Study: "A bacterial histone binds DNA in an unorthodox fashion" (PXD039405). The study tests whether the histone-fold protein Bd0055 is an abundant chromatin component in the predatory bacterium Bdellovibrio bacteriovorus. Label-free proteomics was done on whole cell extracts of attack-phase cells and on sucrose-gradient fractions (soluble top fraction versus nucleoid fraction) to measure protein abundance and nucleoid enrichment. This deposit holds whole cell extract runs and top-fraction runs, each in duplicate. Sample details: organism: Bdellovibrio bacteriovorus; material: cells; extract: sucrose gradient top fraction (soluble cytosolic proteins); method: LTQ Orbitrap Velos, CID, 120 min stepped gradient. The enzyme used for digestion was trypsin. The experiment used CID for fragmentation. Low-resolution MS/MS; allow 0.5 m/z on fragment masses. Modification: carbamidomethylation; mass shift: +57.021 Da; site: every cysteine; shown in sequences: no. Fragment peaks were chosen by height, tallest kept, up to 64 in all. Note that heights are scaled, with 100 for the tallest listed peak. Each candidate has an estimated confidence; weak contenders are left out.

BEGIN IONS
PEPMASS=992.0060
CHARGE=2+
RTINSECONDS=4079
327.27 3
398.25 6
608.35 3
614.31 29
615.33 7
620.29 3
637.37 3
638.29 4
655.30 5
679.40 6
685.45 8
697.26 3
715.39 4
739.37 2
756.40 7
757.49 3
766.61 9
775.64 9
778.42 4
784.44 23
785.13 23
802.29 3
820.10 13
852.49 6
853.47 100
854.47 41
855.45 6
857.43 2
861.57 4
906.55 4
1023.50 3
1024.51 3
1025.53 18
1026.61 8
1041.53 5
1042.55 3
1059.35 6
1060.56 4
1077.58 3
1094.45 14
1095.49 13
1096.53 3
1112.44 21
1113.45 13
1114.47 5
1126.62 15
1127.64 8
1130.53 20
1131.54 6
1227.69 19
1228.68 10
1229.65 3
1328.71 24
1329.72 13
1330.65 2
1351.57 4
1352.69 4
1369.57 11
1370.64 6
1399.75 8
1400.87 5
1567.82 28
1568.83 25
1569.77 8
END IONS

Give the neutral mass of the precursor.
Result 1981.997 Da; calc: (m/z − 1.00728) × 2.

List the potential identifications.
NETAPAATTTTAPAAPAAEVK
P(correct): 0.99
Alternative assignments: -

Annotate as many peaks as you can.
853.47 → y9
854.47 → y9 13C
614.31 → y6
1567.82 → y17
1568.83 → y17 13C
1328.71 → y14
784.44 → y17 2+
1112.44 → b12-H2O
1130.53 → b12
1227.69 → y13
1025.53 → y11
1126.62 → y12
820.10 → y18 2+
1113.45 → b12-H2O 13C
1329.72 → y14 13C
1369.57 → b15
1228.68 → y13 13C
775.64 → y17-H2O 2+
1127.64 → y12 13C
685.45 → y7
1026.61 → y11 13C
1399.75 → y15
615.33 → y6 13C
1370.64 → b15 13C
1131.54 → b12 13C
398.25 → b4-H2O
1059.35 → b11
1400.87 → y15 13C
1041.53 → b11-H2O
655.30 → b7
1351.57 → b15-H2O
638.29 → b7-NH3
906.55 → y10-H2O
327.27 → b3-H2O
637.37 → b7-H2O
857.43 → b9

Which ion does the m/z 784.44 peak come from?
m/z: 784.44 | Ion: y17 2+ | Description: the last 17 residues (PAATTTTAPAAPAAEVK), charge 2+

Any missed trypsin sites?
There are none.

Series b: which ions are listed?
b7, b9, b11, b12 and b15.

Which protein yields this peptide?
Uncharacterized protein (B9G79_06405, A0A1Z3N6Y5, Bdellovibrio bacteriovorus), residues 20 to 40.